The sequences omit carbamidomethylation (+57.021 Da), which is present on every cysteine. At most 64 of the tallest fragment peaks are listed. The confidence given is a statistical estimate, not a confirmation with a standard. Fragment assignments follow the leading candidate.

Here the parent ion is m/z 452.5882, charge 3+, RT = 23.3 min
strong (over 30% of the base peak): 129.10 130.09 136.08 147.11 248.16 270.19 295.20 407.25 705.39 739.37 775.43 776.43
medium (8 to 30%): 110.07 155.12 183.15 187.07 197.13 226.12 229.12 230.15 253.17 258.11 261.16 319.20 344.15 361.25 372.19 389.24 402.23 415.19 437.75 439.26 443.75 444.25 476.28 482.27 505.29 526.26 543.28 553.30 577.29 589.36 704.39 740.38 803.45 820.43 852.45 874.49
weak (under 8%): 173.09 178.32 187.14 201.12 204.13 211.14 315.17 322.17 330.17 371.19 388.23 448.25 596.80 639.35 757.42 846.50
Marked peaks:
- y1, 147.11
- y2, 248.16
- y3, 319.20
- y4, 482.27
- y5, 553.30
- y7, 739.37
- y8, 852.45
- b2, 270.19
- b3, 407.25
- b3^2, 204.13
- b7, 803.45
- b7^2, 402.23
- b8, 874.49
- b8^2, 437.75
- y1-18, 129.10
- y1-17, 130.09
- y2-18, 230.15
- b2-17, 253.17
- b3-18, 389.24
- a8, 846.50
- internal AT, 173.09
- internal PL-28, 183.15
- internal GE, 187.07
- internal PL, 211.14
- internal GEA, 258.11
- immonium H, 110.07
- immonium Y, 136.08
Best match: LRHPLGEAYATK
P(correct): 0.99
Modified residues: none; Monoisotopic mass: 1354.7357 Da; Backbone bonds with an ion: 9 of 11; Precursor neutral mass: 1354.743 Da; Stretches of unproven order: L1-R2, G6-E7

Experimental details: The sample analysed here came from Homo sapiens. The sample: strain: RKO; material: cell lysate; health: colorectal cancer; treatment: glyceraldehyde 3-phosphate. Digestion of the proteins employed trypsin. The peptide ions were fragmented by HCD; the mass spectrometer was Orbitrap Fusion Lumos.